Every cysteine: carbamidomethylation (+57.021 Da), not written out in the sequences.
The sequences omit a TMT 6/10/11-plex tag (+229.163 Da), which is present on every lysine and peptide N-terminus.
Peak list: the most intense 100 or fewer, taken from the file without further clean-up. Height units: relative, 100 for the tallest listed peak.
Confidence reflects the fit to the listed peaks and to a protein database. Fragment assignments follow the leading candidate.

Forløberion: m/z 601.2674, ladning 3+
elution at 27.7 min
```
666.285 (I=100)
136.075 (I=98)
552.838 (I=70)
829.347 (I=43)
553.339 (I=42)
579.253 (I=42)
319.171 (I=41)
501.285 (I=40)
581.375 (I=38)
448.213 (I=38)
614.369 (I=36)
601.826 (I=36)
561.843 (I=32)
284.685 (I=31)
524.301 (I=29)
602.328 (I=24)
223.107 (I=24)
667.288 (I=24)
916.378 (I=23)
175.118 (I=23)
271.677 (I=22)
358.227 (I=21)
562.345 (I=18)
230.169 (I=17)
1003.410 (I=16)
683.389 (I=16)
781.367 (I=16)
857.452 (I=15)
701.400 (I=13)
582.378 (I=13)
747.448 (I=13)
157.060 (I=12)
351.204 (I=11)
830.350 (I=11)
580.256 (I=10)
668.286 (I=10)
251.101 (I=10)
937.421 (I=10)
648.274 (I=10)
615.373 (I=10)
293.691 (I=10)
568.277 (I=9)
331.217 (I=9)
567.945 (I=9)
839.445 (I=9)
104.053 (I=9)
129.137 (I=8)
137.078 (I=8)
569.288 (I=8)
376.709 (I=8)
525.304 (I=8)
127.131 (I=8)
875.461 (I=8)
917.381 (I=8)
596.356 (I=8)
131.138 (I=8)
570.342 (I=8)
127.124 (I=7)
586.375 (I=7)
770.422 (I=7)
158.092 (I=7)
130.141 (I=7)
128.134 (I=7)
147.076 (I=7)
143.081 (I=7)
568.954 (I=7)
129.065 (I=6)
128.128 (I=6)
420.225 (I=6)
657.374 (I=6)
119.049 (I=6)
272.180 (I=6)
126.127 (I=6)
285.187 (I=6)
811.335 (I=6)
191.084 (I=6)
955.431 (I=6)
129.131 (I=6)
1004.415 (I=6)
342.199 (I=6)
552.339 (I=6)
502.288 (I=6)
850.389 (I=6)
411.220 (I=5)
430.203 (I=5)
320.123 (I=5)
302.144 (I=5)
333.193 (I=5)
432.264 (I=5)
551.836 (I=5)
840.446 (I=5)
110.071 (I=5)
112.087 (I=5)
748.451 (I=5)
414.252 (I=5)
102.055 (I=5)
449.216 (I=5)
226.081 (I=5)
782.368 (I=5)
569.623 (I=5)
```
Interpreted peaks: 175.118 (y1 +R) | 319.171 (y3 +GS) | 448.213 (y4 +E) | 579.253 (y5 +M) | 666.285 (y6 +S) | 829.347 (y7 +Y) | 916.378 (y8 +S) | 1003.410 (y9 +S) | 331.217 (b1 +T) | 432.264 (b2 +T) | 158.092 (y1-17) | 302.144 (y3-17) | 430.203 (y4-18) | 648.274 (y6-18) | 811.335 (y7-18) | 414.252 (b2-18) | 501.285 (b3-98) | 614.369 (b4-98) | 701.400 (b5-98) | 781.367 (b5-18) | 875.461 (b7-98) | 955.431 (b7-18) | 223.107 (SY-28 internal) | 251.101 (SY internal) | 102.055 (imm E) | 104.053 (imm M) | 112.087 (imm R-17) | 136.075 (imm Y) | 230.169 (cleaved tag) | 126.127 (tag reporter) | 127.124 (tag reporter) | 127.131 (tag reporter) | 128.128 (tag reporter) | 128.134 (tag reporter) | 129.131 (tag reporter) | 129.137 (tag reporter) | 130.141 (tag reporter) | 131.138 (tag reporter) | 137.078 (imm Y isotope) | 449.216 (y4 isotope) | 502.288 (b3-98 isotope) | 580.256 (y5 isotope) | 615.373 (b4-98 isotope) | 667.288 (y6 isotope) | 668.286 (y6 2nd isotope) | 782.368 (b5-18 isotope) | 830.350 (y7 isotope) | 917.381 (y8 isotope) | 1004.415 (y9 isotope)
Rank 1: TTS(+79.97)LSSSYSMEGSR - good
PTMs: phosphorylation on S3; Error: -0.0 ppm; Matched intensity: 55%; Backbone bonds with an ion: 10 of 13; Observed mass: 1800.780 Da; Order not shown by the fragments: S3-S5, G12-S13

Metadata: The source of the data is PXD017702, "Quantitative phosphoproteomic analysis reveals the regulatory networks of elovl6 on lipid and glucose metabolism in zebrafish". Taxon: Danio rerio. The sample: material: liver; extract: IMAC phosphopeptide enrichment; tmt mix: wild type and elovl6 knockout livers. The proteins were cleaved with trypsin. Note that the data were acquired on Q Exactive Plus with HCD fragmentation.